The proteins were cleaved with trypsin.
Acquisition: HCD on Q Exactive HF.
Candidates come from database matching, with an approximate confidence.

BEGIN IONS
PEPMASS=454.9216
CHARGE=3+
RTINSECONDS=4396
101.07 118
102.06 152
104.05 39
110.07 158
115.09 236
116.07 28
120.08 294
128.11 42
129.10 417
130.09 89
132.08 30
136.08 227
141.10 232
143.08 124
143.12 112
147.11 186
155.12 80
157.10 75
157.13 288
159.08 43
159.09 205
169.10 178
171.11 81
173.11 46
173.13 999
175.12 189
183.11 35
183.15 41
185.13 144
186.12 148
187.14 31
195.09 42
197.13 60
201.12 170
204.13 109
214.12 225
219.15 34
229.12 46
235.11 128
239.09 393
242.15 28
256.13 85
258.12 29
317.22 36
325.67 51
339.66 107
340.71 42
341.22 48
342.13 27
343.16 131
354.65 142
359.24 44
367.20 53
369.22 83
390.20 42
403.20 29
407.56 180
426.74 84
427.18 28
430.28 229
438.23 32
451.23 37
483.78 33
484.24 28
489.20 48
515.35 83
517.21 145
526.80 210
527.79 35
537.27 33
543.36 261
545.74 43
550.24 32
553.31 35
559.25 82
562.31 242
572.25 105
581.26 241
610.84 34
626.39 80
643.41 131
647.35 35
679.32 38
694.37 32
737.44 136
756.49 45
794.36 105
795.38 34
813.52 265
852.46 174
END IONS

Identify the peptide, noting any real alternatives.
AAPASIDGHLALAR
Reliability: confident
Alternative assignments: n/a

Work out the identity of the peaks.
175.12: y1; 359.24: y3; 430.28: y4; 543.36: y5; 340.71: y6++; 737.44: y7; 369.22: y7++; 852.46: y8; 426.74: y8++; 526.80: y10++; 562.31: y11++; 610.84: y12++; 407.56: y12+++; 143.08: b2; 553.31: y11-H2O++; 115.09: a2; 256.13: internal PAS; 484.24: internal PASID; 110.07: Imm-H